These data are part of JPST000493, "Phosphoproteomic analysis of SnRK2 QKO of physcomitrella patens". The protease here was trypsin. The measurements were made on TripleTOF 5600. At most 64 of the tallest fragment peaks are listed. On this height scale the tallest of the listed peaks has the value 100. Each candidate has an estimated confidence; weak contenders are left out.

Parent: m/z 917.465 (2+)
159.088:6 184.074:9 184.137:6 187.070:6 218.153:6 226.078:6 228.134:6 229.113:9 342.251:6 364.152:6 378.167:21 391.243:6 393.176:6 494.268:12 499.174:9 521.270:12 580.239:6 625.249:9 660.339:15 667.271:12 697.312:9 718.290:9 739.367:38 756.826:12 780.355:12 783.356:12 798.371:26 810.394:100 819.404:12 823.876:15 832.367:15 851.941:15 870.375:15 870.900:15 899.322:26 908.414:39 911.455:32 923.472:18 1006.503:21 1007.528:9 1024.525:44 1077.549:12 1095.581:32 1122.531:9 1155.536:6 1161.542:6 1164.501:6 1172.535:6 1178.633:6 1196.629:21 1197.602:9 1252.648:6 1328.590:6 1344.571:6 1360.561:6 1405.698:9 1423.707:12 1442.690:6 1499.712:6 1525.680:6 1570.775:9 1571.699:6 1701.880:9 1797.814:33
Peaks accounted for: 228.134 y2-H2O | 378.167 b3 | 393.176 GSTF internal | 494.268 y4 | 580.239 b5-H2O | 667.271 b6-H2O | 739.367 y7 | 780.355 b7-H2O | 798.371 b7 | 810.394 y8 | 911.455 b8 | 923.472 y9 | 1024.525 b9 | 1077.549 b10-H2O | 1095.581 b10 | 1196.629 b11 | 1423.707 b14-H2O | 1570.775 b15-H2O | 1701.880 b16
Possible peptides:
1) TFEYGSLLIATGSTFIN [secure, 99%]
Molecular formula: C85H128N18O27
Share of listed intensity explained: 48%
Neutral mass: 1832.915 Da
Order not fixed by the main ion series: T1-E3, Y4-L7, G12-S13, T14-I16